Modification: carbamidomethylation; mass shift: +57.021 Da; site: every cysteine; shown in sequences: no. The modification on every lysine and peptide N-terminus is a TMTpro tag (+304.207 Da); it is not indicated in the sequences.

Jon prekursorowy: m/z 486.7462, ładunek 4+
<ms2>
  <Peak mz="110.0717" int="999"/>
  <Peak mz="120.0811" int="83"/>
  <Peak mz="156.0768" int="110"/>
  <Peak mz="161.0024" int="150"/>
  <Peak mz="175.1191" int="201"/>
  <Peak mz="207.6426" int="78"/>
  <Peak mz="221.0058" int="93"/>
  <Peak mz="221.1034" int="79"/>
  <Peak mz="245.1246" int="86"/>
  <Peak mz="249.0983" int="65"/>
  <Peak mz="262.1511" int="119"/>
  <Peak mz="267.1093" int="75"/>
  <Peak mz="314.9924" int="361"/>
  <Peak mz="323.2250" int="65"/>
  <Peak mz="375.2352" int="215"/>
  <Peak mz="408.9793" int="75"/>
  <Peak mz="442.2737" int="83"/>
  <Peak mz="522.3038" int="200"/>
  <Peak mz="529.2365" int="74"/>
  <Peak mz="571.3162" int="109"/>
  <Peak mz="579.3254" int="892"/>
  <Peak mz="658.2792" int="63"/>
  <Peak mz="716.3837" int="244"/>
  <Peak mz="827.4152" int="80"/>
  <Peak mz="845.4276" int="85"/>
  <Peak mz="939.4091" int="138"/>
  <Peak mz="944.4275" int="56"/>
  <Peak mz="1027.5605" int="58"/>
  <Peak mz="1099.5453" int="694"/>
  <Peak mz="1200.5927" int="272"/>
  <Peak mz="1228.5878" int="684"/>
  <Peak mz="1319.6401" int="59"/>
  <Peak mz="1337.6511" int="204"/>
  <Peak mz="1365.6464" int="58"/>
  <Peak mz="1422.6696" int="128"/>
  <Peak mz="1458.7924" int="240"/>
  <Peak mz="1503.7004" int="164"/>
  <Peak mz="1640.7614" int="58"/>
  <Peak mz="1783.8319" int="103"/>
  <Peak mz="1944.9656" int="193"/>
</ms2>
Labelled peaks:
| m/z | ion |
|---|---|
| 175.1191 | y1 +R |
| 262.1511 | y2 +S |
| 375.2352 | y3 +I |
| 522.3038 | y4 +F |
| 579.3254 | y5 +G |
| 716.3837 | y6 +H |
| 845.4276 | y7 +E |
| 442.2737 | b1 +H |
| 571.3162 | b2 +E |
| 1099.5453 | b6 |
| 1228.5878 | b7 +E |
| 1365.6464 | b8 +H |
| 1422.6696 | b9 +G |
| 245.1246 | y2-NH3 |
| 827.4152 | y7-H2O |
| 1200.5927 | a7 |
| 1337.6511 | a8 |
| 249.0983 | int. EH-H2O |
| 267.1093 | int. EH |
| 529.2365 | int. ERQD |
| 110.0717 | H immonium |
| 120.0811 | F immonium |
Best match: HEERQDEHGFISR
Conf.: secure
Other candidates: none
Elemental formula: C76[13C]7H127N25[15N]2O27; Precursor error: -0.7 ppm; Intensity explained: 73%; Cleavages seen: 9 of 12; Protein: Heat shock protein beta-1 (LOC103056613, A0A9F2KV65); Protein positions: 17-29; Neutral mass: 1942.956 Da; Residues the ladder does not order: E3-D6

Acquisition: The biological material was derived from Python bivittatus. Recorded for this sample: material: heart ventricle tissue; mixed: pooled feeding timepoints (TMT multiplex). The digest was prepared with trypsin. Mass spectrometer used: Q Exactive HF-X. Note that fragments of known charge are reported as if singly charged.